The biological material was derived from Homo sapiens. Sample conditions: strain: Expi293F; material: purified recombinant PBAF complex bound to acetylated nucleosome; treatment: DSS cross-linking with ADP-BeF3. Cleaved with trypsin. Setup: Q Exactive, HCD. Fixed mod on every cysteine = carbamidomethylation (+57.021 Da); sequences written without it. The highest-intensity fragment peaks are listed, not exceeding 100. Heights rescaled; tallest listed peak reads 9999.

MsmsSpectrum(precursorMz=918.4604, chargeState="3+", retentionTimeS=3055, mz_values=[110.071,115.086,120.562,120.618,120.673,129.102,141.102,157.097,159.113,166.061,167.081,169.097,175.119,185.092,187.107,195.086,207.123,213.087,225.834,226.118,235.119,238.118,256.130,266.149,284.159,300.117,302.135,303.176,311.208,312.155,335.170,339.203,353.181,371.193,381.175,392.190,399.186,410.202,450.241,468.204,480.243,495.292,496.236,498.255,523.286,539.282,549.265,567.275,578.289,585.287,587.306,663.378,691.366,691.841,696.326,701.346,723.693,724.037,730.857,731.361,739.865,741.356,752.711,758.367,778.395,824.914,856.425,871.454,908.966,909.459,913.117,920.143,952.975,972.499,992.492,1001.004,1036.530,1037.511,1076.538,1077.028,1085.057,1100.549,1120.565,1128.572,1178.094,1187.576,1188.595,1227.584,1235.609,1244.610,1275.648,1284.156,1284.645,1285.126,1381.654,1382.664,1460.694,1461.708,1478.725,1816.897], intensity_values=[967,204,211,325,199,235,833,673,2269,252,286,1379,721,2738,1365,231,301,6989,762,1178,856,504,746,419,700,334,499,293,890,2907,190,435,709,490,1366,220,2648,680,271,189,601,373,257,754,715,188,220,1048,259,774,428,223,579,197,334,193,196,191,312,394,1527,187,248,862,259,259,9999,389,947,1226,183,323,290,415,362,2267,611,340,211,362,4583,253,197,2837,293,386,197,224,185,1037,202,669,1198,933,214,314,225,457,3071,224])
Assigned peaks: 110.071 [immonium H] | 157.097 [internal-SP-CO] | 159.113 [a2+] | 167.081 [internal-SP-H2O] | 169.097 [b2-H2O+] | 175.119 [y1+] | 185.092 [internal-SP] | 187.107 [b2+] | 195.086 [internal-HG] | 207.123 [internal-PH-CO] | 213.087 [internal-PD] | 226.118 [internal-PAG] | 235.119 [internal-PH] | 238.118 [internal-SPA-H2O] | 256.130 [internal-SPA] | 266.149 [b3-H2O+] | 284.159 [b3+] | 302.135 [internal-DVS] | 303.176 [y2+] | 312.155 [internal-VPD] | 339.203 [internal-PAGI] | 353.181 [internal-SPAP] | 371.193 [a4+] | 381.175 [b4-H2O+] | 399.186 [b4+] | 410.202 [internal-PSPAG] | 450.241 [y3+] | 480.243 [b5-H2O+] | 496.236 [internal-PDVSP] | 498.255 [b5+] | 523.286 [internal-PSPAGI] | 567.275 [b6-H2O+] | 585.287 [b6+] | 587.306 [y4+] | 701.346 [y5+] | 730.857 [y13-H2O++] | 731.361 [y13-NH3++] | 739.865 [y13++] | 741.356 [y6-NH3+] | 758.367 [y6+] | 824.914 [y15++] | 856.425 [y25+++] | 871.454 [y7+] | 908.966 [y17++] | 972.499 [y8+] | 992.492 [y19-NH3++] | 1001.004 [y19++] | 1036.530 [y20++] | 1076.538 [y21-NH3++] | 1085.057 [y21++] | 1100.549 [y9+] | 1128.572 [y22++] | 1178.094 [y23++] | 1187.576 [y10+] | 1227.584 [y11-NH3+] | 1235.609 [y24++] | 1244.610 [y11+] | 1275.648 [b14+] | 1284.156 [y25++] | 1381.654 [y12+] | 1382.664 [y12+ isotope] | 1460.694 [y13-H2O+] | 1461.708 [y13-NH3+] | 1478.725 [y13+] | 1816.897 [y17+]
Top hit: SVPDVSPAPSPAGIPHGSQTIGNHFQR, almost certain, 99%
Modified residues: none; Monoisotopic mass: 2752.3681 Da; Share of listed intensity explained: 84%; Backbone bonds with an ion: 22 of 26; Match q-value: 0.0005; From protein: AT-rich interactive domain-containing protein 2 (ARID2, Q68CP9); Protein positions: 626-652; Taxon: Homo sapiens; Neutral mass: 2752.359 Da; Order not shown by the fragments: S1-V2, P9-S10, P11-A12, G13-I14